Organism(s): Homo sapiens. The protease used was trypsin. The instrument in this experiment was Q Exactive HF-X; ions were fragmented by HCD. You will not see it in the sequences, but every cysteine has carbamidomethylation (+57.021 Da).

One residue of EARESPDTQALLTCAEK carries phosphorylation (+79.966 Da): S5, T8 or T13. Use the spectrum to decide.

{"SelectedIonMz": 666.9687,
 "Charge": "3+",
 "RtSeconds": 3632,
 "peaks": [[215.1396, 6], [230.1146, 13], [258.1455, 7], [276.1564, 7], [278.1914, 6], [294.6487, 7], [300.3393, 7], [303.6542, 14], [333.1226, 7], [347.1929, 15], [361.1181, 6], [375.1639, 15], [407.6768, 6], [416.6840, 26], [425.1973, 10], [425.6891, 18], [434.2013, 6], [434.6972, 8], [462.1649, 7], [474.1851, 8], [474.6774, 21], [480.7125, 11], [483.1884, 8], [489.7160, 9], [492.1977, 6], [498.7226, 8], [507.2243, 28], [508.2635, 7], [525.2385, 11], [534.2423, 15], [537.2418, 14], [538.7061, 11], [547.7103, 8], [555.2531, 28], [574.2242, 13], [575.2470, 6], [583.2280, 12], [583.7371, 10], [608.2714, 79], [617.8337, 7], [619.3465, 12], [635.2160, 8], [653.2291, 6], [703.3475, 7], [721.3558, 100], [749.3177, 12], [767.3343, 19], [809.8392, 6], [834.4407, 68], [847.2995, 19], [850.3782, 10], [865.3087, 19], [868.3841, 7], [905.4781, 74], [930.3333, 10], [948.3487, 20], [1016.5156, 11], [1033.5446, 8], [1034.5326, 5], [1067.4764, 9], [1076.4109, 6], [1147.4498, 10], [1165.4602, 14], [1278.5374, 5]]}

The ions b_5 at 653.2291 and b_7 at 865.3087 fit S5 and not T8. Modification at S5 explains y_5 at 608.2714, y_6 at 721.3558 and y_8 at 905.4781; modification at T13 does not. EARES(+79.97)PDTQALLTCAEK, modified at S5.

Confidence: 0.99
Peak annotations: 215.1396 int LT, 230.1146 int TQ, 258.1455 y_2-H2O, 276.1564 y_2, 333.1226 int TCA, 347.1929 y_3, 361.1181 int CAE, 434.6972 b_8-H3PO4 2+, 462.1649 int TCAE, 474.6774 b_8-H2O 2+, 498.7226 b_9-H3PO4 2+, 507.2243 y_4, 508.2635 y_9-H2O 2+, 534.2423 b_10-H3PO4 2+, 538.7061 b_9-H2O 2+, 547.7103 b_9 2+, 555.2531 b_5-H3PO4, 574.2242 b_10-H2O 2+, 583.2280 b_10 2+, 608.2714 y_5, 635.2160 b_5-H2O, 653.2291 b_5, 703.3475 y_6-H2O, 721.3558 y_6, 767.3343 b_7-H3PO4, 834.4407 y_7, 847.2995 b_7-H2O, 865.3087 b_7, 868.3841 b_8-H3PO4, 905.4781 y_8, 948.3487 b_8-H2O, 1016.5156 y_9-NH3, 1033.5446 y_9, 1067.4764 b_10-H3PO4, 1076.4109 b_9-H2O, 1147.4498 b_10-H2O, 1165.4602 b_10, 1278.5374 b_11